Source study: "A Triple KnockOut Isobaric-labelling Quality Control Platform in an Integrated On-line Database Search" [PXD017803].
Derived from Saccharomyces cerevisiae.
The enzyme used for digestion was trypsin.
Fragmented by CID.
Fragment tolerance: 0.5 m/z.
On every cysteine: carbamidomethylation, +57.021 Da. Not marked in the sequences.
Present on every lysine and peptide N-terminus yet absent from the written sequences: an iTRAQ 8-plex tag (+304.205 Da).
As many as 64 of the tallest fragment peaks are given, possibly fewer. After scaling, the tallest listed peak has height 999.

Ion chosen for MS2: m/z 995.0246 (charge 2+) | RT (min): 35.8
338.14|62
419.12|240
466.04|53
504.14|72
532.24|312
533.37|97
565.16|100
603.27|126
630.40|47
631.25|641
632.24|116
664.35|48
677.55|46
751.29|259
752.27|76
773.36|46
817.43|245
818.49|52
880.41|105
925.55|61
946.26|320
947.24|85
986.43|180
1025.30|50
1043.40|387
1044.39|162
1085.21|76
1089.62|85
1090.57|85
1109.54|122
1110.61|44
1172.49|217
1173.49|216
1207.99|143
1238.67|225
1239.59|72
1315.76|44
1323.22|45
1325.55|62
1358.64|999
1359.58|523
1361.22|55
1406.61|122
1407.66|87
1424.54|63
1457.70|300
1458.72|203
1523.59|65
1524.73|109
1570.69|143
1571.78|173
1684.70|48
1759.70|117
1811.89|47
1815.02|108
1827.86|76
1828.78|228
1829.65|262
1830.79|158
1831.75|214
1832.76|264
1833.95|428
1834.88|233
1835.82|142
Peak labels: y2 +YR at 338.14 | y3 +Q at 466.04 | y4 +V at 565.16 | y5 +V at 664.35 | y6 +S at 751.29 | y7 +E at 880.41 | y8 +Y at 1043.40 | y9 +E at 1172.49 | y10 +W at 1358.64 | y11 +V at 1457.70 | y12 +L at 1570.69 | b1 +N at 419.12 | b2 +L at 532.24 | b3 +V at 631.25 | b4 +W at 817.43 | b5 +E at 946.26 | b6 +Y at 1109.54 | b7 +E at 1238.67 | b8 +S at 1325.55 | b9 +V at 1424.54 | b10 +V at 1523.59 | y8-H2O at 1025.30 | b9-H2O at 1406.61 | a2 at 504.14 | a3 at 603.27 | b2 isotope at 533.37 | b3 isotope at 632.24 | y6 isotope at 752.27 | b4 isotope at 818.49 | b5 isotope at 947.24 | y8 isotope at 1044.39 | b6 isotope at 1110.61 | b7 isotope at 1239.59 | y10 isotope at 1359.58 | y11 isotope at 1458.72 | y12 isotope at 1571.78
Matches:
  NLVWEYESVVQYR, 0.99
Intensity explained: 66%
Protein match: SEC14 cytosolic factor (SEC14, P24280)
Residues: 146-158
Organism: Saccharomyces cerevisiae
Residues whose order the peaks leave open: Y12-R13